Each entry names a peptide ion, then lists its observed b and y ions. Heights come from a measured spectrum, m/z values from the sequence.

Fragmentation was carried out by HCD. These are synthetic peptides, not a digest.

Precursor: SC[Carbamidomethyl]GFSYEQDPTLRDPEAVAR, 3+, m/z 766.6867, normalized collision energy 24
175.119/1 [y1]
246.156/1 [y2]
248.070/40 [b2]
305.091/21 [b3]
321.682/1 [y6(2+)]
416.262/2 [y4]
452.160/10 [b4]
457.246/1 [y8(2+)]
513.788/1 [y9(2+)]
539.192/5 [b5]
564.312/1 [y10(2+)]
612.838/46 [y11(2+)]
642.357/14 [y6]
670.352/8 [y12(2+)]
702.255/2 [b6]
734.381/17 [y13(2+)]
757.384/1 [y7]
771.338/1 [b13(2+)]
798.902/30 [y14(2+)]
828.852/1 [b14(2+)]
831.298/2 [b7]
880.434/35 [y15(2+)]
913.485/1 [y8]
923.950/84 [y16(2+)]
959.356/1 [b8]
997.484/21 [y17(2+)]
1025.995/100 [y18(2+)]
1074.383/4 [b9]
1224.670/1 [y11]

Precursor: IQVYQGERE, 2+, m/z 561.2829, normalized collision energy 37
148.060/4 [y1]
242.150/52 [b2]
304.162/9 [y2]
341.218/6 [b3]
433.204/2 [y3]
490.226/23 [y4]
618.284/20 [y5]
781.348/68 [y6]
880.416/100 [y7]
1008.474/13 [y8]

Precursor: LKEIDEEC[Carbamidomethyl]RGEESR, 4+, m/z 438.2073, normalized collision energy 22
175.119/1 [y1]
196.100/1 [y3(2+)]
242.186/5 [b2]
242.660/1 [b4(2+)]
245.124/1 [y6(3+)]
262.151/11 [y2]
298.468/2 [y7(3+)]
300.174/28 [b5(2+)]
341.482/3 [y8(3+)]
364.695/11 [b6(2+)]
367.183/9 [y6(2+)]
371.229/7 [b3]
384.496/3 [y9(3+)]
391.194/9 [y3]
391.857/1 [b9(3+)]
422.839/7 [y10(3+)]
447.198/100 [y7(2+)]
453.878/1 [b11(3+)]
460.533/1 [y11(3+)]
484.313/8 [b4]
496.893/1 [b12(3+)]
503.548/1 [y12(3+)]
511.720/87 [y8(2+)]
520.236/1 [y4]
546.246/72 [y13(3+)]
576.241/61 [y9(2+)]
599.340/13 [b5]
633.754/19 [y10(2+)]
680.314/2 [b11(2+)]
690.296/2 [y11(2+)]
728.383/6 [b6]
754.818/3 [y12(2+)]
857.425/1 [b7]

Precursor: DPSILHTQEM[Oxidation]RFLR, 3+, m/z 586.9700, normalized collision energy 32
175.119/19 [y1]
213.087/19 [b2]
300.119/33 [b3]
369.708/11 [y5(2+)]
413.203/6 [b4]
435.271/4 [y3]
498.258/5 [y7(2+)]
511.251/10 [b9(2+)]
526.287/5 [b5]
548.782/24 [y8(2+)]
617.311/81 [y9(2+)]
662.819/15 [b11(2+)]
673.854/100 [y10(2+)]
730.396/41 [y11(2+)]
738.408/2 [y5]
773.912/58 [y12(2+)]
822.438/2 [y13(2+)]
995.509/2 [y7]

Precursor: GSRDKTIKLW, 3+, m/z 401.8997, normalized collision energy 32
145.061/7 [b2]
151.085/3 [b3(2+)]
205.097/68 [y1]
208.598/1 [b4(2+)]
272.646/8 [b5(2+)]
280.184/4 [y4(2+)]
301.162/27 [b3]
318.181/46 [y2]
323.169/42 [b6(2+)]
330.708/5 [y5(2+)]
379.711/8 [b7(2+)]
394.755/3 [y6(2+)]
416.189/65 [b4]
443.759/44 [b8(2+)]
446.276/60 [y3]
500.301/34 [b9(2+)]
530.319/2 [y8(2+)]
544.284/100 [b5]
559.360/30 [y4]
573.835/3 [y9(2+)]
645.331/13 [b6]
660.408/6 [y5]
758.416/32 [b7]
886.510/5 [b8]

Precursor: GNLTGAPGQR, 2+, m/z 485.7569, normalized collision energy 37
172.072/75 [b2]
175.119/25 [y1]
285.156/10 [b3]
360.199/5 [y3]
386.203/5 [b4]
457.246/73 [y9(2+)]
457.252/73 [y4]
528.289/12 [y5]
585.310/100 [y6]
668.336/5 [b8]
686.358/91 [y7]
799.442/11 [y8]

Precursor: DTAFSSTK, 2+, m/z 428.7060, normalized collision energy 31
147.113/66 [y1]
217.082/24 [b2]
248.160/21 [y2]
335.193/24 [y3]
422.225/58 [y4]
522.219/8 [b5]
569.293/77 [y5]
640.330/100 [y6]

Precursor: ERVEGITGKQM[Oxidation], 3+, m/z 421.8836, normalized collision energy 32
166.053/4 [y1]
257.635/1 [b4(2+)]
286.145/5 [b5(2+)]
286.151/5 [b2]
290.642/8 [y5(2+)]
294.112/13 [y2]
385.219/3 [b3]
393.211/2 [b7(2+)]
422.207/11 [y3]
479.228/38 [y4]
485.769/1 [b9(2+)]
514.262/16 [b4]
549.799/1 [b10(2+)]
571.283/100 [b5]
580.276/42 [y5]
684.367/20 [b6]
693.360/1 [y6]
750.381/1 [y7]
785.415/1 [b7]
842.437/1 [b8]
970.532/1 [b9]

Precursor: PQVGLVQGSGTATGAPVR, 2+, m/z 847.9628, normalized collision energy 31
175.119/7 [y1]
226.119/100 [b2]
325.187/39 [b3]
371.240/15 [y3]
382.208/26 [b4]
442.277/5 [y4]
495.293/33 [b5]
499.299/7 [y5]
551.286/2 [y12(2+)]
594.361/18 [b6]
600.346/6 [y6]
671.383/6 [y7]
722.420/9 [b7]
735.407/2 [y16(2+)]
772.431/4 [y8]
829.453/15 [y9]
916.485/12 [y10]
973.506/52 [y11]
1101.565/62 [y12]
1200.633/39 [y13]
1313.717/10 [y14]
1370.739/28 [y15]
1469.807/21 [y16]

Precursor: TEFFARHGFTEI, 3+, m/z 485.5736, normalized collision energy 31
132.102/100 [y1]
231.098/57 [b2]
473.730/33 [b8(2+)]
547.264/34 [b9(2+)]
597.788/18 [b10(2+)]
612.812/15 [y10(2+)]
662.309/28 [b11(2+)]
946.453/18 [b8]

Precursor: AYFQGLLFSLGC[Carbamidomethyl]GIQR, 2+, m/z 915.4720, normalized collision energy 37
175.119/31 [y1]
235.108/27 [b2]
303.178/13 [y2]
382.176/4 [b3]
473.283/9 [y4]
567.256/3 [b5]
633.314/8 [y5]
680.340/2 [b6]
690.335/42 [y6]
803.419/30 [y7]
890.451/68 [y8]
1037.520/100 [y9]
1150.604/85 [y10]
1263.688/21 [y11]
1320.709/60 [y12]
1448.768/12 [y13]
1595.836/4 [y14]

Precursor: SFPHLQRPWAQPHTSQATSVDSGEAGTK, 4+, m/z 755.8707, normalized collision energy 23
147.113/7 [y1]
235.108/30 [b2]
248.160/6 [y2]
305.182/8 [y3]
376.219/9 [y4]
433.735/8 [b7(2+)]
482.262/11 [b8(2+)]
528.272/50 [b13(3+)]
561.955/9 [b14(3+)]
562.283/30 [y6]
633.652/31 [b16(3+)]
649.315/34 [y7]
657.331/75 [b17(3+)]
691.013/31 [b18(3+)]
720.024/25 [b19(3+)]
764.342/100 [y8]
791.389/33 [b21(3+)]
791.905/13 [b13(2+)]
813.726/13 [y23(3+)]
851.421/22 [y24(3+)]
863.411/37 [y9]
882.421/10 [b24(3+)]
897.107/23 [y25(3+)]
929.458/88 [y26(3+)]
950.443/55 [y10]
985.493/12 [b17(2+)]
1051.490/35 [y11]
1122.527/18 [y12]
1250.586/14 [y13]